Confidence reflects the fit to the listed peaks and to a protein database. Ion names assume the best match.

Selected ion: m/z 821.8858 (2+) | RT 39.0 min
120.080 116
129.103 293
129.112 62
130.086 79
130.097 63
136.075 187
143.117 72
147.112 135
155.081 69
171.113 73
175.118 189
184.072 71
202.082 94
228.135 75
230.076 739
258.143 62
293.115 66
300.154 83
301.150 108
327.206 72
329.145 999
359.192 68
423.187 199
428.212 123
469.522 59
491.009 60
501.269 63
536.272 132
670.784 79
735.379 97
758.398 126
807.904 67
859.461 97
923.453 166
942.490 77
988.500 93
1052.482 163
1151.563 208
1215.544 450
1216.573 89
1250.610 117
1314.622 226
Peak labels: 147.112: y1, 423.187: y3, 536.272: y4, 735.379: y6, 923.453: y8, 1052.482: y9, 1215.544: y10, 1314.622: y11, 230.076: b2, 329.145: b3, 428.212: b4, 129.103: y1-H2O, 130.086: y1-NH3, 258.143: y2-H2O, 359.192: y3-CH4SO, 758.398: y7-CH4SO, 202.082: a2, 301.150: a3, 136.075: Y immonium
Potential peptides:
1) NDVVYETSQALM(+15.99)EK (prob. 0.99)
Calculated monoisotopic mass: 1641.7556 Da | Error: +0.9 ppm | Intensity explained: 69% | Cleavages seen: 9 of 13 | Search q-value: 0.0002 | Neutral mass: 1641.757 Da

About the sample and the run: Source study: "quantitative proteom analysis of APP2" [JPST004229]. Material from Arabidopsis thaliana was analysed. Digest: trypsin. Instrument and fragmentation method: Orbitrap Exploris 480, HCD.